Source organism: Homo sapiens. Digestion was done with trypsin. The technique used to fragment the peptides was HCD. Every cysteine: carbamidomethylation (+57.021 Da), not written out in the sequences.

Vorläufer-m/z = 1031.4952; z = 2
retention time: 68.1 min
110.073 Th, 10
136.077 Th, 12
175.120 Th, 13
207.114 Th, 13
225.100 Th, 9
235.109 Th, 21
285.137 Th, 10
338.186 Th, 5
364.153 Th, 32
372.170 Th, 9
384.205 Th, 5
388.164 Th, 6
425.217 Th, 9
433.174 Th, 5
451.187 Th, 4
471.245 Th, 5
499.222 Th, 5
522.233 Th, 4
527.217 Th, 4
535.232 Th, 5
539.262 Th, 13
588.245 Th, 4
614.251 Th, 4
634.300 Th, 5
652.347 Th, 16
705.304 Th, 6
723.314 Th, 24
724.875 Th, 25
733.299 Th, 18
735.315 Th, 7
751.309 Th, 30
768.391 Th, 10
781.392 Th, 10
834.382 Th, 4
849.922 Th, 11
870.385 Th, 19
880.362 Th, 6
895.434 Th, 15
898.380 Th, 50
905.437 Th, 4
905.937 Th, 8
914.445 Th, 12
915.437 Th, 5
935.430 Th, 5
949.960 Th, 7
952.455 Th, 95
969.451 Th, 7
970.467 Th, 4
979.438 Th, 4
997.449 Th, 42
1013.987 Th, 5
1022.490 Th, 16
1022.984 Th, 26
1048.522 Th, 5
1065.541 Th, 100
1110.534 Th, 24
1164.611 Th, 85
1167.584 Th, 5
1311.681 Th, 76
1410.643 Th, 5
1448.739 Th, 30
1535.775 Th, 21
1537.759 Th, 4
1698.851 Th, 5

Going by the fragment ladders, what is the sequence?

Given a precursor m/z of 1031.4952 and a charge of 2+, the neutral mass equals 2060.976 Da.

y ions in order from the C-terminus, measured from water plus a proton (19.018):
y1 175.120: +156.102 = R
y2 338.186: +163.066 = Y
y3 425.217: +87.031 = S
y4 539.262: +114.045 = N
y5 652.347: +113.085 = L/I
y6 781.392: +129.045 = E
y7 895.434: +114.042 = N
y8 952.455: +57.021 = G
y9 1065.541: +113.086 = L/I
y10 1164.611: +99.070 = V
y11 1311.681: +147.070 = F
y12 1448.739: +137.058 = H
y13 1535.775: +87.036 = S
y14 1698.851: +163.076 = Y
Final y -> MH+: 363.13 = an unread stretch

Beginning at a proton (1.007), read the b ions from the N-terminus:
b2 235.109: +234.102 = a gap consistent with A + Y, or F + S, or H + P
b3 364.153: +129.044 = E
b4 527.217: +163.064 = Y
b5 614.251: +87.034 = S
b6 751.309: +137.058 = H
b7 898.380: +147.071 = F
b8 997.449: +99.069 = V
b9 1110.534: +113.085 = L/I
b ion 1410.643: +300.109 = a gap consistent with H + Y, or N + W

Partial sequence: {234.102}EYSHFVLGNELNSYR. L = Leu or Ile.

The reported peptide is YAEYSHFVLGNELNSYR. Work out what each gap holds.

234.102 Da is YA, whose residues add up to 234.100.
The peptide's calculated mass is 2060.959 Da.

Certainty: firm, 99%
Peak annotations: 110.073 [Imm-H], 136.077 [Imm-Y], 175.120 [y1+], 207.114 [a2+], 225.100 [int(SH)], 235.109 [b2+], 285.137 [int(HF)], 338.186 [y2+], 364.153 [b3+], 372.170 [int(SHF)], 384.205 [int(HFV)], 388.164 [int(YSH)], 425.217 [y3+], 451.187 [int(AEYS)], 499.222 [a4+], 522.233 [y4-NH3+], 527.217 [b4+], 535.232 [int(YSHF)], 539.262 [y4+], 614.251 [b5+], 652.347 [y5+], 723.314 [a6+], 724.875 [y12++], 733.299 [b6-H2O+], 751.309 [b6+], 768.391 [y13++], 781.392 [y6+], 849.922 [y14++], 870.385 [a7+], 880.362 [b7-H2O+], 895.434 [y7+], 898.380 [b7+], 905.437 [y15-H2O++], 905.937 [y15-NH3++], 914.445 [y15++], 935.430 [y8-NH3+], 949.960 [y16++], 952.455 [y8+], 969.451 [a8+], 979.438 [b8-H2O+], 997.449 [b8+], 1022.490 [p-H2O++], 1022.984 [p-NH3++], 1048.522 [y9-NH3+], 1065.541 [y9+], 1110.534 [b9+], 1164.611 [y10+], 1311.681 [y11+], 1410.643 [b12+], 1448.739 [y12+], 1535.775 [y13+], 1698.851 [y14+]